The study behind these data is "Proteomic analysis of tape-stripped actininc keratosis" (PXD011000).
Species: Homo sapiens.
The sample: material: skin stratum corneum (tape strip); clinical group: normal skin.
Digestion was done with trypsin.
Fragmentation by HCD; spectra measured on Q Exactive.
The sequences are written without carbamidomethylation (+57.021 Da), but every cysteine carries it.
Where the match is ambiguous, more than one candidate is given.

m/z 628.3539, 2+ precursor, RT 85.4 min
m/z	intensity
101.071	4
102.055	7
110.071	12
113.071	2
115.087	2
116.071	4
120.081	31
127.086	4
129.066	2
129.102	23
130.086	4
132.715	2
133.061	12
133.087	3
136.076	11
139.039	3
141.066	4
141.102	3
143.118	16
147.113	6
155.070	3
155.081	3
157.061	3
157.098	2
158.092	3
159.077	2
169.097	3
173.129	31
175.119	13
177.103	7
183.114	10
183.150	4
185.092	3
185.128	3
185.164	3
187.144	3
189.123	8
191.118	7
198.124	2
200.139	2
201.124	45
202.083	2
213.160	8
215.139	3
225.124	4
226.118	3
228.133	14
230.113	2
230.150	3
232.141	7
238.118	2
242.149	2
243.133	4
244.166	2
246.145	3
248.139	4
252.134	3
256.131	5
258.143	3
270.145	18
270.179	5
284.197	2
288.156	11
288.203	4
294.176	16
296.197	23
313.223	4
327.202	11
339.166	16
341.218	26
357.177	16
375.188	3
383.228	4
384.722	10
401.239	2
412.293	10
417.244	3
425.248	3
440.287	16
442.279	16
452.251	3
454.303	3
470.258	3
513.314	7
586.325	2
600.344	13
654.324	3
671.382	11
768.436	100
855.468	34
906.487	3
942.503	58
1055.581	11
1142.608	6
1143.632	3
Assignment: ISISSPASAPIGR
Confidence: 0.99
Formula: C54H94N16O18
Theoretical neutral mass: 1254.6932 Da
Matched intensity: 54%
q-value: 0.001
Source protein: Protein-glutamine gamma-glutamyltransferase E (TGM3, Q08188)
Protein positions: 98-110
Taxon: Homo sapiens
Peptide ends: one end was not made by the enzyme
Fragment annotation:
y_1: 175.119
y_2: 232.141
y_4: 442.279
y_5: 513.314
y_6: 600.344
y_7: 671.382
y_8: 768.436
y_8 2+: 384.722
y_9: 855.468
y_10: 942.503
y_11: 1055.581
y_12: 1142.608
b_2: 201.124
b_4: 401.239
y_1-NH3: 158.092
y_4-NH3: 425.248
b_2-H2O: 183.114
b_3-H2O: 296.197
b_4-H2O: 383.228
b_5-H2O: 470.258
a_2: 173.129
internal AS-H2O: 141.066
internal PA-CO: 141.102
internal SP-CO: 157.098
internal AS: 159.077
internal PA: 169.097
internal SP: 185.092
internal ASA: 230.113
internal SPA-H2O: 238.118
internal SPA: 256.131
internal SIS-H2O: 270.145
internal SIS: 288.156
internal SISS: 375.188